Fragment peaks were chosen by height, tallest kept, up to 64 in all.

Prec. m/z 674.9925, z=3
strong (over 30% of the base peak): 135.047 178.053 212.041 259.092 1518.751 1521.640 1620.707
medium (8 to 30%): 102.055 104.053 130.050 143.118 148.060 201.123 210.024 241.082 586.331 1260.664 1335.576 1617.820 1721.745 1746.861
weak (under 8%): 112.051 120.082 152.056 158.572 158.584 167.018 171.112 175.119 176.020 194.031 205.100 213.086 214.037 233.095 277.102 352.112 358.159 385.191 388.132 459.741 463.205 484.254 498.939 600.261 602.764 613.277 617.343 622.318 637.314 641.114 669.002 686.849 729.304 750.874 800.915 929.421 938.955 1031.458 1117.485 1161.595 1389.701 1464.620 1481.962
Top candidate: RAATSVKDANFVEEVEEE (prob. 0.90)
Elemental formula: C85H135N23O34
Precursor mass error: +0.7 ppm
Protein: Ribosome-associated factor Y (yfiA, P0AD51)
Protein positions: 96-113
Organism: Escherichia coli
Precursor neutral mass: 2021.956 Da
Order not shown by the fragments: R1-V6, K7-F11
Explained peaks:
148.06,y1
277.10,y2
586.33,b6
1161.60,b11
1260.66,b12
1389.70,b13
1518.75,b14
1617.82,b15
1746.86,b16
130.05,y1-H2O
259.09,y2-H2O
388.13,y3-H2O
622.32,b12-NH3^2+
686.85,b13-NH3^2+
750.87,b14-H2O^2+
358.16,int(VEE)
102.06,Imm-E
120.08,Imm-F

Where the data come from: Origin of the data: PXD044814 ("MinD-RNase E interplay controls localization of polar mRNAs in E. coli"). The sample comes from Escherichia coli. Conditions of this sample: strain: chi1488 (minicell-producing); material: minicells (cell poles); extract: anti-GFP pull-down of MS2-GFP-bound RNA, on-bead tryptic digest. The peptides result from digestion with trypsin. Data acquired on Q Exactive Plus. Note that fragments of known charge are reported as if singly charged.